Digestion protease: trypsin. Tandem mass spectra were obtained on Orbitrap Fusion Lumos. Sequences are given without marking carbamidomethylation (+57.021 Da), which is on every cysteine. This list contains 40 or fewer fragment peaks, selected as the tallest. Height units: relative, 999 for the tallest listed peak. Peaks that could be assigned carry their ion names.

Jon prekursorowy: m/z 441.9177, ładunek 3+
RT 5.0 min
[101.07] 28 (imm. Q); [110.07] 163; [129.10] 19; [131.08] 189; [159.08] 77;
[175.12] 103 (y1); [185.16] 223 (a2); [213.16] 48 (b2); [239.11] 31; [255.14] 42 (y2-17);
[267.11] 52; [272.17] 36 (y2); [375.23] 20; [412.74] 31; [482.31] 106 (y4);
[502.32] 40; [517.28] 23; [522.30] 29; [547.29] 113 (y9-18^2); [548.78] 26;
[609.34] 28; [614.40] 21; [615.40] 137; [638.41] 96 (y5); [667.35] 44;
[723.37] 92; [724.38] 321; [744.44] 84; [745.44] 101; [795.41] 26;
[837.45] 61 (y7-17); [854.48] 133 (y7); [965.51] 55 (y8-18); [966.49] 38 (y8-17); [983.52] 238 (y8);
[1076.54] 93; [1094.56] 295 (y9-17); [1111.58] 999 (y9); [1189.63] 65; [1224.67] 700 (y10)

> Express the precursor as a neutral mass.
(m/z − 1.00728) × 3 = 1322.731 Da.

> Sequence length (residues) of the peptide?
11 residues long.

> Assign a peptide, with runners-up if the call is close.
{"VLQESERPLPR": "99%"}

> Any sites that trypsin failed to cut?
Missed cleavages: none.

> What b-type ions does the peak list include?
b2.

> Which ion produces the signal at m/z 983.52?
Peak m/z 983.52 -> y8: the last 8 residues (ESERPLPR), charge 1+.

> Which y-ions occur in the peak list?
y1, y2, y4, y5, y7, y8, y9 and y10.